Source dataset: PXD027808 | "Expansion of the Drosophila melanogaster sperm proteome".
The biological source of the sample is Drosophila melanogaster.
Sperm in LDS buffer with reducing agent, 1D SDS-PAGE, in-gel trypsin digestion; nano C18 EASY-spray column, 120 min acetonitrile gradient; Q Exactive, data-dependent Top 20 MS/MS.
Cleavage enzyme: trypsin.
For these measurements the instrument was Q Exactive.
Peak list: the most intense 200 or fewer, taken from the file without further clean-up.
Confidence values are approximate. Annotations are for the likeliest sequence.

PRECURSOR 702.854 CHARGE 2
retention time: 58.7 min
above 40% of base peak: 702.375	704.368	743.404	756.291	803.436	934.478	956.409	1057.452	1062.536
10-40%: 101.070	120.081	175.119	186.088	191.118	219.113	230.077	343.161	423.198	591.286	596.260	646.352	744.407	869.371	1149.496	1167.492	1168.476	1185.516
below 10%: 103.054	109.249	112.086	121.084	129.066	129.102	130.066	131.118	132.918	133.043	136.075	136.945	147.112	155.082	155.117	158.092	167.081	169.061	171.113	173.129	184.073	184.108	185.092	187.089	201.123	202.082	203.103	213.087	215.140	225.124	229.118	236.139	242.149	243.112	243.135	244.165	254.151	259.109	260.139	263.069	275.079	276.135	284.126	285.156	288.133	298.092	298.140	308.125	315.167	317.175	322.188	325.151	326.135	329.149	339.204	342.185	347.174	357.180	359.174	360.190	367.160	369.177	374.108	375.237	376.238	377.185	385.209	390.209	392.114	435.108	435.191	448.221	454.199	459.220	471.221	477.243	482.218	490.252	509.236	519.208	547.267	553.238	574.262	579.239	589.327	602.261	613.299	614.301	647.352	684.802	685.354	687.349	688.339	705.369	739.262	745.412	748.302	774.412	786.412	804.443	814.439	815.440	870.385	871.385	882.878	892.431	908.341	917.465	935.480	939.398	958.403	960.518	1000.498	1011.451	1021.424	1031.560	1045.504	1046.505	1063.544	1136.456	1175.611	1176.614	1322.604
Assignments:
* 175.119 = y1
* 390.209 = y3
* 477.243 = y4
* 591.286 = y5
* 803.436 = y7
* 934.478 = y8
* 1062.536 = y9
* 1175.611 = y10
* 230.077 = b2
* 343.161 = b3
* 471.221 = b4
* 602.261 = b5
* 158.092 = y1-NH3
* 574.262 = y5-NH3
* 687.349 = y6-NH3
* 786.412 = y7-NH3
* 1045.504 = y9-NH3
* 325.151 = b3-H2O
* 326.135 = b3-NH3
* 454.199 = b4-NH3
* 202.082 = a2
* 315.167 = a3
* 357.180 = int(DLQ)
* 359.174 = int(QMV)
* 101.070 = imm(Q)
* 112.086 = imm(R-NH3)
* 804.443 = y7 isotope
* 935.480 = y8 isotope
* 1046.505 = y9-NH3 isotope
* 1063.544 = y9 isotope
* 1176.614 = y10 isotope
Leading candidate: NDLQMVINSTNR - fairly confident
Formula: C56H97N19O21S; Monoisotopic mass: 1403.6827 Da; Matched intensity: 28%; Bond coverage: 8 of 11; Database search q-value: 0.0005; Protein's organism: Drosophila melanogaster; Stretches of unproven order: N1-D2, V6-I7, T10-N11
Looks chimeric with: AFQTSLC(+57.02)NC(+57.02)FR, charge 2, m/z 702.31; its peaks: b2 219.113, y2 322.188, b3 347.174, b4 448.221, y3 482.218, y4 596.260, y5 756.291, y6 869.371, y7 956.409, y8 1057.452, y9 1185.516